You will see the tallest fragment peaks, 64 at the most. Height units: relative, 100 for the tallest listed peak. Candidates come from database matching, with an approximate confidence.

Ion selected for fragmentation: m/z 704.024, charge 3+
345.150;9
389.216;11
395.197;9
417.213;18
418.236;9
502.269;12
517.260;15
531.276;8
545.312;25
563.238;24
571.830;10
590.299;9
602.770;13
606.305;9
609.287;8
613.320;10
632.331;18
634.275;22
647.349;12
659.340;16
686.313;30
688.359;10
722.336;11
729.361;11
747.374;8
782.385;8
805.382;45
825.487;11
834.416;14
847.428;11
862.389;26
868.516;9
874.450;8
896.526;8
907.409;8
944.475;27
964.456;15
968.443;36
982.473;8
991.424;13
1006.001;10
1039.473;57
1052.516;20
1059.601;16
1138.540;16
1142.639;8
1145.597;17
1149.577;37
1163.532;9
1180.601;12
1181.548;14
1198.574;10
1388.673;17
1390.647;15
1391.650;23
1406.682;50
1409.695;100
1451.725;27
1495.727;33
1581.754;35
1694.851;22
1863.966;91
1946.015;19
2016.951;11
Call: VM[+15.9949]GLIEGQKVAYGGTGDAATR
Confidence: very strong, 99%
Alternative assignments: none
Modifications: oxidation on M2
Molecular formula: C89H148N26O31S
Matched intensity: 29%
Cleavages seen: 10 of 20
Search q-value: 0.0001
Order not fixed by the main ion series: G3-L4, I5-E6, G7-K9, G13-T15, G16-D17, A18-R21
Peak labels: 1863.966: y19 | 1039.473: y11 | 805.382: y9 | 968.443: y10 | 1451.725: y15 | 417.213: b4 | 659.340: b6 | 1138.540: y12 | 847.428: y17++ | 1006.001: y20++ | 590.299: y6 | 418.236: y4 | 1142.639: b11 | 782.385: y16-NH3++

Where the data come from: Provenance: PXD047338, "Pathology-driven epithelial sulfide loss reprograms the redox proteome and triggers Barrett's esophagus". organism=Homo sapiens. Biopsies lysed in HEN buffer with NBF-Cl; persulfidated proteins enriched (dimedone-based switch) or total proteome after methanol/chloroform precipitation; trypsin digestion, HLB desalting; nanoLC C18 gradient, timsTOF Pro 2 PASEF DDA; PEAKS Online. Experimental condition: material: esophageal biopsy. The peptides come from proteins digested with trypsin. Data were collected on timsTOF Pro 2.